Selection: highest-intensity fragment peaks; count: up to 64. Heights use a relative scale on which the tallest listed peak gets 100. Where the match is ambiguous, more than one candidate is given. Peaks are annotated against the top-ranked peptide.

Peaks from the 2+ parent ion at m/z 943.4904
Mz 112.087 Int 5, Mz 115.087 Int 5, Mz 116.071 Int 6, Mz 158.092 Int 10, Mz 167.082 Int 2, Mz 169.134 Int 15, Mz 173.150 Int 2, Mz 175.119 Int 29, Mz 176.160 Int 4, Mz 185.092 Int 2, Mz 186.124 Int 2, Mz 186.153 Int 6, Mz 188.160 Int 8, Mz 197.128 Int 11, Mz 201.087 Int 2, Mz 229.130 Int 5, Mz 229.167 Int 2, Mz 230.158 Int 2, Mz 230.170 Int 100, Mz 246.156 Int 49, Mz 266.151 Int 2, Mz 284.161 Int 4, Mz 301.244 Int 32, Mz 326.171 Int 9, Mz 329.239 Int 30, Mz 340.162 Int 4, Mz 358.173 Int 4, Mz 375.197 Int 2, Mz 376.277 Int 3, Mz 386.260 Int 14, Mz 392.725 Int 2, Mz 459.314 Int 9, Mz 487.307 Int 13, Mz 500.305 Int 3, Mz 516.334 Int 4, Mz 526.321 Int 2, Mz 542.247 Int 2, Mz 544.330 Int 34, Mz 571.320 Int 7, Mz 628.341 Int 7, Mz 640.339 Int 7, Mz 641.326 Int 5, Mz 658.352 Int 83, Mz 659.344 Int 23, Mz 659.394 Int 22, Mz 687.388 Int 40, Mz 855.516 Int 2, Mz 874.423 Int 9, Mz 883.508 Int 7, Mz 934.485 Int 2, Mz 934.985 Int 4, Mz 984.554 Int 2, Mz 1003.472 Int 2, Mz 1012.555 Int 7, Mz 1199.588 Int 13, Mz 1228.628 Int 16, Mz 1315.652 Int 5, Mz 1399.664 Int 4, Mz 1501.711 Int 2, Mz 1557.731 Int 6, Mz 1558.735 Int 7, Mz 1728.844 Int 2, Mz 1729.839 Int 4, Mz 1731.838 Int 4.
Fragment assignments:
ion	m/z
y1 +R	175.119
y2 +A	246.156
y3 +E	375.197
y5 +PV	571.320
y6 +S	658.352
y8 +TD	874.423
y9 +E	1003.472
y11 +PV	1199.588
y13 +GE[Methyl]	1399.664
y15 +GT	1557.731
b1 +[TMT6plex]-V	329.239
b2 +G	386.260
b3 +T	487.307
b4 +G	544.330
b5 +E[Methyl]	687.388
b7 +PV	883.508
b8 +E	1012.555
b10 +TD	1228.628
b11 +S	1315.652
y1-NH3	158.092
y2-NH3	229.130
y3-NH3	358.173
y6-H2O	640.339
y6-NH3	641.326
b4-H2O	526.321
a1	301.244
a3	459.314
a4	516.334
a5	659.394
a7	855.516
a8	984.554
precursor-H2O++	934.485
internal-SP-H2O	167.082
internal-PV-CO	169.134
internal-SP	185.092
internal-PV	197.128
internal-GE[Methyl]	201.087
internal-SPV-H2O	266.151
internal-SPV	284.161
internal-PVE	326.171
internal-PVETD	542.247
immonium R-NH3	112.087
intact tag	230.170
precursor-H2O++ iso1	934.985
y15 iso1	1558.735
Sequences that fit:
1. [TMT6plex]-VGTGE[Methyl]PVETDSPVEAR	0.90
PTMs: a TMT 6/10/11-plex tag on the N-terminus and methylation on E5 | Chemical formula: C77[13C]4H133N20[15N]O30 | Mass error: +1.6 ppm | Matched intensity: 88% | Source protein: Titin (Ttn, A2ASS6) | Residues: 14959-14974 | Taxon: Mus musculus | Residues whose order the peaks leave open: P6-V7, T9-D10, P12-V13

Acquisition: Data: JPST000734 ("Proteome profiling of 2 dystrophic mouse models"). This one is from Mus musculus. Sample conditions: strain: C57BL/6 background; material: tibialis anterior muscle; health: mixed: healthy and Duchenne muscular dystrophy models; time: 16 weeks of age; multiplexed genotypes: wild type, mdx, mdx52 (3 mice each); fraction: IEF fraction 25. Peptides were produced with trypsin as the protease. Acquisition: HCD on Q Exactive.